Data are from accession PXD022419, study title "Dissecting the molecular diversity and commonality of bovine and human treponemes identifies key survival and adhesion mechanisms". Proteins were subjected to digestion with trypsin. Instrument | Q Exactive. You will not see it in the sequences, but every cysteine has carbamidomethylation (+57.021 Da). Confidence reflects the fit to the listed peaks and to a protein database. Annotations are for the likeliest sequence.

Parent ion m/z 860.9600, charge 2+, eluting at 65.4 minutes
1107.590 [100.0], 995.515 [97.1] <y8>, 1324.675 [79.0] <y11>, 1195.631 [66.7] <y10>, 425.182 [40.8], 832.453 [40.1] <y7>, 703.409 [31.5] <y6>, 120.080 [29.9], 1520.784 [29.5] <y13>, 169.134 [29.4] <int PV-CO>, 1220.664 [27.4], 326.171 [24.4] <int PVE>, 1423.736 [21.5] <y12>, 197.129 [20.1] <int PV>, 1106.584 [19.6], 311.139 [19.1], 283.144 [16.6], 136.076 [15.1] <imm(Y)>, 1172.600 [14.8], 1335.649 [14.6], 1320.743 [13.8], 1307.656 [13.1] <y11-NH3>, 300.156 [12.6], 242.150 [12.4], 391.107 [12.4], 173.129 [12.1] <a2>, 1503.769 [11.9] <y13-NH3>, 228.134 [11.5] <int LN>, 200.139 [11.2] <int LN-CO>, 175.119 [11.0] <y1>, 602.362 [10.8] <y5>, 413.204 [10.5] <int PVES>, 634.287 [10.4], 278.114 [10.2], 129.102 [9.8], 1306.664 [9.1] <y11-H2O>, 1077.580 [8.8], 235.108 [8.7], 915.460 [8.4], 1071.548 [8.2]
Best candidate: SLPVESLYETSLLNR
Estimated confidence: secure, 99%
Lower-ranked matches: none in contention
Modified residues: none; Molecular formula: C76H125N19O26; Backbone bonds with an ion: 9 of 14; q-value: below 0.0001; Source protein: Uncharacterized protein (FUT82_12870, A0A0B7GZW9); Position in protein: 77-91; Observed mass: 1719.905 Da; Residues whose order the peaks leave open: S1-L2, S6-L7, S11-N14